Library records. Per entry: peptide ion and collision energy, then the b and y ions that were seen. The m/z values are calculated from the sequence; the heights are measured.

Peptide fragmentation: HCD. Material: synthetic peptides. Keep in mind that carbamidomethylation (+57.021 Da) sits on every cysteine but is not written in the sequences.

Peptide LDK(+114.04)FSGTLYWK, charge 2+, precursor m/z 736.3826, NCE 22
147.113	250	y1
229.118	40	b2
333.192	350	y2
471.256	400	b3
496.255	190	y3
609.340	160	y4
618.325	350	b4
622.327	999	y9(2+)
663.330	30	b10(2+)
679.841	509	y10(2+)
705.357	130	b5
710.387	40	y5
767.409	170	y6
854.441	639	y7
863.426	90	b7
976.510	160	b8
1001.509	729	y8
1139.573	250	b9
1243.647	70	y9
1325.652	160	b10

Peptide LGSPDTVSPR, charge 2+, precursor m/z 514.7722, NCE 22
171.113	120	b2
258.145	260	b3
272.172	40	y2
359.204	160	y3
386.203	999	y7(2+)
429.719	649	y8(2+)
458.272	60	y4
470.225	20	b5
559.320	100	y5
571.272	20	b6
670.341	40	b7
674.347	60	y6
771.400	360	y7
858.432	70	y8
915.453	130	y9

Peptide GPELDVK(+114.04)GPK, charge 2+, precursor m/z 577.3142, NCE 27
147.113	20	y1
155.081	390	b2
244.166	70	y2
284.124	759	b3
301.187	420	y3
397.208	170	b4
435.756	20	y7(2+)
500.277	40	y8(2+)
512.235	130	b5
543.325	310	y4
548.803	529	y9(2+)
611.304	80	b6
642.393	320	y5
757.420	999	y6
853.441	200	b7
870.504	739	y7
910.463	120	b8
999.547	410	y8

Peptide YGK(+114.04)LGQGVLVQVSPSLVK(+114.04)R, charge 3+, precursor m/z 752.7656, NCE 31
175.119	70	y1
221.092	20	b2
407.251	290	y6(2+)
409.711	20	b7(2+)
417.257	50	y2
450.767	100	y7(2+)
459.246	70	b8(2+)
463.230	140	b3
515.788	90	b9(2+)
516.325	80	y3
564.330	10	y9(2+)
565.322	50	b10(2+)
576.314	130	b4
613.864	30	y10(2+)
629.351	40	b11(2+)
629.409	40	y4
633.336	30	b5
678.885	20	b12(2+)
716.441	110	y5
761.394	100	b6
813.494	999	y6
818.416	70	b7
840.991	30	y15(2+)
900.526	989	y7
917.484	260	b8
999.595	470	y8
1030.568	250	b9
1127.653	300	y9
1129.636	180	b10
1226.722	90	y10
1257.695	50	b11
1339.806	30	y11
1443.795	20	b13

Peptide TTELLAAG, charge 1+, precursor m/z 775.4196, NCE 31
331.198	160	y4
332.145	480	b3
445.229	999	b4
558.313	539	b5
629.350	689	b6
700.388	390	b7

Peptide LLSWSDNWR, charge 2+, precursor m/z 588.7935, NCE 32
175.119	50	y1
227.175	290	b2
314.207	70	b3
361.198	30	y2
432.193	20	y6(2+)
475.241	160	y3
590.268	80	y4
677.300	460	y5
863.379	240	y6
950.411	999	y7
1063.496	80	y8

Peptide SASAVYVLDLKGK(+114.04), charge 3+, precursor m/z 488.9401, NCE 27
131.081	719	y1(2+)
159.076	549	b2
246.108	120	b3
261.156	50	y1
280.182	30	y4(2+)
317.146	130	b4
318.177	120	y2
394.237	90	y6(2+)
416.214	160	b5
443.771	60	y7(2+)
446.272	180	y3
525.303	140	y8(2+)
559.356	280	y4
574.837	80	y9(2+)
579.277	120	b6
610.356	10	y10(2+)
653.872	50	y11(2+)
674.383	729	y5
678.346	70	b7
787.467	999	y6
886.536	380	y7
1049.599	240	y8
1148.667	20	y9

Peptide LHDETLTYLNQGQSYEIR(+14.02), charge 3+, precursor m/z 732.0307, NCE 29
189.135	130	y1
251.150	130	b2
302.219	180	y2
366.177	20	b3
405.703	20	b7(2+)
431.261	170	y3
487.235	70	b8(2+)
495.220	30	b4
497.751	30	y8(2+)
543.777	30	b9(2+)
554.773	60	y9(2+)
594.325	220	y4
596.267	70	b5
600.798	20	b10(2+)
664.828	90	b11(2+)
681.357	649	y5
693.338	50	b12(2+)
709.352	210	b6
809.415	280	y6
810.399	450	b7
866.437	999	y7
973.463	529	b8
994.495	280	y8
1086.547	280	b9
1108.538	470	y9
1200.589	80	b10
1221.622	60	y10

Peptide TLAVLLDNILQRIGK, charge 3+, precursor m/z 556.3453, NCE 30
215.139	549	b2
286.176	270	b3
317.218	90	y3
385.245	60	b4
471.298	70	y8(2+)
528.812	130	y9(2+)
585.354	330	y10(2+)
641.896	519	y11(2+)
691.430	330	y12(2+)
714.462	90	y6
726.948	999	y13(2+)
783.490	20	y14(2+)
827.546	60	y7
941.589	90	y8
1056.616	170	y9
1169.700	90	y10
1282.784	40	y11

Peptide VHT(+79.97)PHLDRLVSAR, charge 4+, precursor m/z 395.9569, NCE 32
175.119	210	y1
237.135	270	b2
246.156	40	y2
333.188	160	y3
356.209	320	y9(3+)
388.560	290	y10(3+)
408.738	220	y7(2+)
418.149	50	b3
432.257	110	y4
465.280	999	y8(2+)
494.584	70	y12(3+)
533.809	579	y9(2+)
545.341	130	y5
582.336	869	y10(2+)

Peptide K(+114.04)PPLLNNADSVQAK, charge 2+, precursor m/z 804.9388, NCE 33
147.113	80	y1
218.150	140	y2
340.198	280	b2
346.208	100	y3
437.251	30	b3
445.277	50	y4
446.256	20	b7(2+)
532.309	150	y5
550.335	70	b4
582.804	20	b10(2+)
632.338	20	b11(2+)
635.344	150	y12(2+)
647.336	60	y6
663.419	70	b5
683.870	999	y13(2+)
718.373	60	y7
777.462	20	b6
832.416	70	y8
946.459	190	y9
962.542	10	b8
1059.543	250	y10
1077.569	30	b9
1164.601	30	b10
1172.627	70	y11
1263.669	30	b11
1269.680	549	y12
1366.733	120	y13

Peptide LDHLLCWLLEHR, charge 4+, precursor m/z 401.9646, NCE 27
156.593	40	y2(2+)
175.119	180	y1
221.114	20	y3(2+)
229.118	10	b2
277.656	140	y4(2+)
296.676	20	b5(2+)
312.178	470	y2
334.198	140	y5(2+)
338.504	40	y7(3+)
366.177	420	b3
427.238	80	y6(2+)
441.220	549	y3
459.580	20	y10(3+)
469.731	40	b7(2+)
479.261	330	b4
497.922	130	y11(3+)
507.253	170	y7(2+)
554.305	999	y4
563.795	40	y8(2+)
592.345	140	b5
620.337	60	y9(2+)
667.389	440	y5
752.376	100	b6
853.468	80	y6
938.455	100	b7
1051.539	20	b8

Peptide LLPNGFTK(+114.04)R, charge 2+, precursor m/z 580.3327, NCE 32
175.119	150	y1
227.175	170	b2
417.257	80	y2
418.722	20	y6(2+)
467.249	999	y7(2+)
518.305	140	y3
665.373	80	y4
722.394	390	y5
836.437	440	y6
933.490	649	y7
1046.574	10	y8